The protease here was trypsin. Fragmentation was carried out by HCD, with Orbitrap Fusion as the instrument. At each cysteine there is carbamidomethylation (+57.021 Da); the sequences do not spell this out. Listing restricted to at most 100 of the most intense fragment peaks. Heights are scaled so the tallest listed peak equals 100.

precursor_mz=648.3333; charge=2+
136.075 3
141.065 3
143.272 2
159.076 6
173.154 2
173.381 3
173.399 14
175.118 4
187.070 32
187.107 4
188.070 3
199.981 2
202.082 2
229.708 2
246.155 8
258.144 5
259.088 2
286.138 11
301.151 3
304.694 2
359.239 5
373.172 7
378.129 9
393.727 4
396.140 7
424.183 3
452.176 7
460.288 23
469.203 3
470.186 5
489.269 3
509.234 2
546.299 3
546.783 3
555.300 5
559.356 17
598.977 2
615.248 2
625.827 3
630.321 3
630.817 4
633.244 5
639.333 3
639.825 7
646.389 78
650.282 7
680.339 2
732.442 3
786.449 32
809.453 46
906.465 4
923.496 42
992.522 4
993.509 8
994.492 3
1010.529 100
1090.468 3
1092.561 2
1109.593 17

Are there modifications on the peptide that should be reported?
No, there is none to report.

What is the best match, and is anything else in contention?
GEVSNYSVTLAR (prob. 99%)

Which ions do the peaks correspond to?
imm. Y 136.075, a2 159.076, y1 175.118, b2 187.070, internal-VS 187.107, internal-SN 202.082, y2 246.155, a3 258.144, b3 286.138, internal-VSN 301.151, y3 359.239, b4 373.172, internal-SNYS 452.176, y4 460.288, b5-18 469.203, b5-17 470.186, y10-18^2 546.299, y10-17^2 546.783, y10^2 555.300, y5 559.356, b6-17 633.244, precursor-18^2 639.333, precursor-17^2 639.825, y6 646.389, b6 650.282, y7 809.453, y8-17 906.465, y8 923.496, y9-18 992.522, y9-17 993.509, y9 1010.529, y10-17 1092.561, y10 1109.593

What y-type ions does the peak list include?
y1, y2, y3, y4, y5, y6, y7, y8, y9 and y10.

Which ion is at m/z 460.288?
m/z 460.288 is due to y4, that is, the last 4 residues (TLAR), charge 1+.

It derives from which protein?
Heme-binding protein A (hbpA, A0A0D8FTQ9), residues 205 to 216.

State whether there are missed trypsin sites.
There are none.